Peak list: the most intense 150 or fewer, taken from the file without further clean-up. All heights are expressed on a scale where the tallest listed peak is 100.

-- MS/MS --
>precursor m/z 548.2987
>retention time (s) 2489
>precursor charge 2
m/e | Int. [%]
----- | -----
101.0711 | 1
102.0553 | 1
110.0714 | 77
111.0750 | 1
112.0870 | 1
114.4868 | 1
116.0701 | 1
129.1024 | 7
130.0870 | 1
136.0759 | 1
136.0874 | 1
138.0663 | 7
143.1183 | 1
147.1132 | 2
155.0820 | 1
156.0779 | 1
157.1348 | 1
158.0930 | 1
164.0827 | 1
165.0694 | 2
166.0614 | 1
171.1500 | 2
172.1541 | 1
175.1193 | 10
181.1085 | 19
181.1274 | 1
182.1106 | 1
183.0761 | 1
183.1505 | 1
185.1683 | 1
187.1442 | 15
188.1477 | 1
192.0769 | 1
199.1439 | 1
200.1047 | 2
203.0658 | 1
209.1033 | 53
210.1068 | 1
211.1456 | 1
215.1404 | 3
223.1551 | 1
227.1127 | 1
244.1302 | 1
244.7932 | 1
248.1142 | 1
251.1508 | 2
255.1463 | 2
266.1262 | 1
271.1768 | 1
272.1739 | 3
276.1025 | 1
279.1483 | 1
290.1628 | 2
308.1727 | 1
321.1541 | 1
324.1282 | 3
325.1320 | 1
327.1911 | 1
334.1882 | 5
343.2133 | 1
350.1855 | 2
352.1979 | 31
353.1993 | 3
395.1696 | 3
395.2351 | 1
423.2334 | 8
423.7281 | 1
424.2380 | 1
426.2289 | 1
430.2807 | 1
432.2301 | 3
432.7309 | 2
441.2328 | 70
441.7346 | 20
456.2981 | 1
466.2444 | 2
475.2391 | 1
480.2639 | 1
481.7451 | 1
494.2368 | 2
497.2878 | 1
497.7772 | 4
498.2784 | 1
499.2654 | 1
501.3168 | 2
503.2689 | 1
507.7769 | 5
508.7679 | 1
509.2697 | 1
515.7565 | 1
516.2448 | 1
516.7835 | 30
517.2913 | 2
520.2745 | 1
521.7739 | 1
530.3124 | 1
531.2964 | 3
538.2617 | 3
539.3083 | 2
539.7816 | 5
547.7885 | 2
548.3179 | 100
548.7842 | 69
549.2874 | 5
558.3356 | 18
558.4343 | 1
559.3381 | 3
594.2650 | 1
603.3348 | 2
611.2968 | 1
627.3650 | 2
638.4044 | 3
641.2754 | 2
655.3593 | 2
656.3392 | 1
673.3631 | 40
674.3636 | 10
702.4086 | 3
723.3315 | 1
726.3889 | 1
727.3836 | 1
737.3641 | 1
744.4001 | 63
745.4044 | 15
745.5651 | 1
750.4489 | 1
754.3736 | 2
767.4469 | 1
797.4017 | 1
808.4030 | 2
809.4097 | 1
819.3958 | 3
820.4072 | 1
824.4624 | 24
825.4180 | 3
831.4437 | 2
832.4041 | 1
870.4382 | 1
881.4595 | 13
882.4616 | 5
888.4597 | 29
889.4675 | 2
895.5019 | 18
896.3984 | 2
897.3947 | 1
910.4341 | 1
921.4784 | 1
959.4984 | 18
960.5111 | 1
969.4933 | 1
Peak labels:
mz,ion
175.1193,y1
430.2807,y4
673.3631,y6
744.4001,y7
251.1508,b2
352.1979,b3
423.2334,b4
921.4784,b9
158.0930,y1-NH3
655.3593,y6-H2O
656.3392,y6-NH3
726.3889,y7-H2O
334.1882,b3-H2O
223.1551,a2
539.7816,parent-NH3^2+
102.0553,imm(E)
110.0714,imm(H)
112.0870,imm(R-NH3)
111.0750,imm(H) 13C
353.1993,b3 13C
424.2380,b4 13C
674.3636,y6 13C
745.4044,y7 13C
Candidate: HLTAENLAAR, 95%
Chemical formula: C46H78N16O15
Precursor mass error: -0.4 ppm
Matched intensity: 30%
Cleavages seen: 5 of 9
Precursor neutral mass: 1094.583 Da
Probably mixed in: HAGEVM(+15.99)LAPR, charge 2, m/z 548.78; its peaks: b2 209.1033, b3 266.1262, y2 272.1739, b4 395.1696, b5 494.2368, b6 641.2754, y7 831.4437, y8 888.4597, y9 959.4984

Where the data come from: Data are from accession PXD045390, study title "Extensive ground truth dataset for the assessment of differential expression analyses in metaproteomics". Proteins were digested with trypsin. Run on Orbitrap Exploris 480, fragmented with HCD.